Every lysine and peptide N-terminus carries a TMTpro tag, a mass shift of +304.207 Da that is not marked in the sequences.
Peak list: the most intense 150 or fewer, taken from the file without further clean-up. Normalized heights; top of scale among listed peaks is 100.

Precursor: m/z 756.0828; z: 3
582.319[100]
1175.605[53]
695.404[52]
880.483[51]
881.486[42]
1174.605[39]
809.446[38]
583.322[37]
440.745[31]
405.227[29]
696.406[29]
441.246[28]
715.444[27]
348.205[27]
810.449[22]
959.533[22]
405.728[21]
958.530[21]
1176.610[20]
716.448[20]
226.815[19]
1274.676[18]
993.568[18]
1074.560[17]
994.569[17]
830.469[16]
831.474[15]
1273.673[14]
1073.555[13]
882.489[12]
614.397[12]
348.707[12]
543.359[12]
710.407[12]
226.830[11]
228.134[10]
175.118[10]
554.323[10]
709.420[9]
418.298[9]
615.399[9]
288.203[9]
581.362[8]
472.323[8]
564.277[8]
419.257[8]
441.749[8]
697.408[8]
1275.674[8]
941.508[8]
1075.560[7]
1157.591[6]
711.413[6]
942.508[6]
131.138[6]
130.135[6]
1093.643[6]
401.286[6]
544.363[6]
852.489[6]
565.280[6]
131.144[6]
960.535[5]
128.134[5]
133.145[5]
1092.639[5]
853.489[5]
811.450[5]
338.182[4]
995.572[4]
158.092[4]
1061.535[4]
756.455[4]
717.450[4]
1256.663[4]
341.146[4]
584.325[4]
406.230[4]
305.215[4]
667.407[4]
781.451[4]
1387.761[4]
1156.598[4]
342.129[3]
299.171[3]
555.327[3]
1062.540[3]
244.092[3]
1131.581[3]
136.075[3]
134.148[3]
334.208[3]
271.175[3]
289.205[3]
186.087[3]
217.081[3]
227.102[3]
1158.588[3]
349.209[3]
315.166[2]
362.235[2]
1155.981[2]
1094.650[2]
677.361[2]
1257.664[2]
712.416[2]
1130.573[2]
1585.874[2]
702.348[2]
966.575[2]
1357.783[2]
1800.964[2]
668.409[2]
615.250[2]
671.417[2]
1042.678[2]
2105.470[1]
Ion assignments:
175.118 y1 +R
288.203 y2 +L
401.286 y3 +I
472.323 y4 +A
543.359 y5 +A
614.397 y6 +A
715.444 y7 +T
830.469 y8 +D
958.530 y9 +Q
1073.555 y10 +D
1174.605 y11 +T
1273.673 y12 +V
362.235 b1 +G
419.257 b2 +G
582.319 b3 +Y
695.404 b4 +I
809.446 b5 +N
880.483 b6 +A
993.568 b7 +L
1092.639 b8 +V
158.092 y1-NH3
271.175 y2-NH3
941.508 y9-NH3
1156.598 y11-H2O
554.323 a3
667.407 a4
781.451 a5
852.489 a6
186.087 int(NA)
217.081 int(TD)
228.134 int(IN)
244.092 int(DQ)
299.171 int(INA)
315.166 int(TAAA)
136.075 imm(Y)
305.215 whole tag
128.134 tag reporter
130.135 tag reporter
131.138 tag reporter
131.144 tag reporter
133.145 tag reporter
134.148 tag reporter
289.205 y2 M+1
544.363 y5 M+1
555.327 a3 M+1
583.322 b3 M+1
584.325 b3 M+2
615.399 y6 M+1
668.409 a4 M+1
696.406 b4 M+1
697.408 b4 M+2
716.448 y7 M+1
717.450 y7 M+2
810.449 b5 M+1
811.450 b5 M+2
831.474 y8 M+1
853.489 a6 M+1
881.486 b6 M+1
882.489 b6 M+2
942.508 y9-NH3 M+1
959.533 y9 M+1
960.535 y9 M+2
994.569 b7 M+1
995.572 b7 M+2
1074.560 y10 M+1
1075.560 y10 M+2
1093.643 b8 M+1
1094.650 b8 M+2
1175.605 y11 M+1
1176.610 y11 M+2
1274.676 y12 M+1
1275.674 y12 M+2
Putative peptide: GGYINALVTDQDTAAAILR 0.99
Modified residues: only the fixed ones
Monoisotopic mass: 2265.2290 Da
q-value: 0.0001
Observed mass: 2265.227 Da

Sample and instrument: The protein sample was treated with trypsin for digestion. The measurements were made on Orbitrap Fusion Lumos.